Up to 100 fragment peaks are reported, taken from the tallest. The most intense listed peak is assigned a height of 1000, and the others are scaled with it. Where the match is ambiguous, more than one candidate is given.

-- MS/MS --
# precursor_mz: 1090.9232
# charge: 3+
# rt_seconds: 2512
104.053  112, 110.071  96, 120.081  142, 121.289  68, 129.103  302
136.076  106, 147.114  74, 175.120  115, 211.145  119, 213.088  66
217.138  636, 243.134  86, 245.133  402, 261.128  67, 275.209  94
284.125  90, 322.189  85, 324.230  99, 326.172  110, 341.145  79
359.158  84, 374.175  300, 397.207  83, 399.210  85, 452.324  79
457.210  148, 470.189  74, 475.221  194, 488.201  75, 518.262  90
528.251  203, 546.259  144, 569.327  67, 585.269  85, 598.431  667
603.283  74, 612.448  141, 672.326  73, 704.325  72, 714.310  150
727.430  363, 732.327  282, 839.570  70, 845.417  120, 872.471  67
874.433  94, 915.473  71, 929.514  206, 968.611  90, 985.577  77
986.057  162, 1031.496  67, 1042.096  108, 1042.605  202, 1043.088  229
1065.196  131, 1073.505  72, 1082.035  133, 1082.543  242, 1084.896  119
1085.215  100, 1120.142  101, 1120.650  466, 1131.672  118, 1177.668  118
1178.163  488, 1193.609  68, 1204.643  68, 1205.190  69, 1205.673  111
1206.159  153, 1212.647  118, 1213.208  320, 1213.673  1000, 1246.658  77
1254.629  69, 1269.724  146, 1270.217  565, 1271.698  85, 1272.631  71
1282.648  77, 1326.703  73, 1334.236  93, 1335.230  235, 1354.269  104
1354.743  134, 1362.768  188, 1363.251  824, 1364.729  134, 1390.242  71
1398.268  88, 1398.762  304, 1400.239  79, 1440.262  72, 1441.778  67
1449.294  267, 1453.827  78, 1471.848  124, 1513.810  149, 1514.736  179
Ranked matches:
* MLETAGEIADGVLINASNP[Oxidation]KDFEAAVPLIKK, tentative
Fragment matches: {"104.053": "imm(M)", "120.081": "imm(F)", "129.103": "y1-H2O", "147.114": "y1", "211.145": "int PL", "217.138": "a2", "243.134": "int LE", "245.133": "b2", "275.209": "y2", "324.230": "int PLI", "359.158": "int ETAG", "374.175": "b3", "452.324": "int PLIK", "457.210": "b4-H2O", "475.221": "b4", "528.251": "b5-H2O", "546.259": "b5", "585.269": "b6-H2O", "598.431": "y5", "603.283": "b6", "704.325": "int P[Oxidation]KDFEA", "714.310": "b7-H2O", "727.430": "y13-H2O²⁺", "732.327": "b7", "839.570": "y8", "845.417": "b8", "929.514": "y17²⁺", "968.611": "y9", "986.057": "y18²⁺", "1042.605": "y19²⁺", "1084.896": "precursor-H2O³⁺", "1120.650": "y21²⁺", "1178.163": "y22²⁺", "1213.673": "y23²⁺", "1270.217": "y24²⁺", "1282.648": "b13-H2O", "1354.743": "y26-NH3²⁺", "1363.251": "y26²⁺", "1390.242": "y27-NH3²⁺", "1398.762": "y27²⁺", "1440.262": "y28-H2O²⁺", "1449.294": "y28²⁺", "1453.827": "y13-H2O", "1471.848": "y13", "1513.810": "y29²⁺"}

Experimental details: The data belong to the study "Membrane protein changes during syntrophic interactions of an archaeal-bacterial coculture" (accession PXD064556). The study's record names Nitratidesulfovibrio vulgaris str. Hildenborough and Methanococcus maripaludis S2. Experimental condition: material: whole cells; medium: CCMA medium, anaerobic, 37 °C; time: stationary phase. Protease used: trypsin. The spectra come from Orbitrap Exploris 480, and fragmentation was by HCD.